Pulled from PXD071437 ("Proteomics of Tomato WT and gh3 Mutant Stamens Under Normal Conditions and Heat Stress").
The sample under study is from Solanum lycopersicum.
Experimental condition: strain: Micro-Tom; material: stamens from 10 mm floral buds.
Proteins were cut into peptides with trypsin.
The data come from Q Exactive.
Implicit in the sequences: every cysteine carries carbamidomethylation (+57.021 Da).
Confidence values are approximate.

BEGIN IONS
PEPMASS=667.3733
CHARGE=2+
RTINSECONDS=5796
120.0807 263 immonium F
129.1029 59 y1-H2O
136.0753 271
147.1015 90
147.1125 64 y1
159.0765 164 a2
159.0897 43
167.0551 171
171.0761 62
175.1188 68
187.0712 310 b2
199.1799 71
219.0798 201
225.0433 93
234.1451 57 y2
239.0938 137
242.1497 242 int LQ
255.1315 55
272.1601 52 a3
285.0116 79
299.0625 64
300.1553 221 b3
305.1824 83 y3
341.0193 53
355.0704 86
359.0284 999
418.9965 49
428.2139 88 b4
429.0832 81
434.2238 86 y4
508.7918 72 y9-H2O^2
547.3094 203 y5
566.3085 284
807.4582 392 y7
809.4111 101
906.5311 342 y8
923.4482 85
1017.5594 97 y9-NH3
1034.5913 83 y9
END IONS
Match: DALQVFLLEASK 0.99
Mods: none
Formula: C61H100N14O19
Calculated mass: 1332.7289 Da
Explained intensity: 48%
Measured neutral mass: 1332.732 Da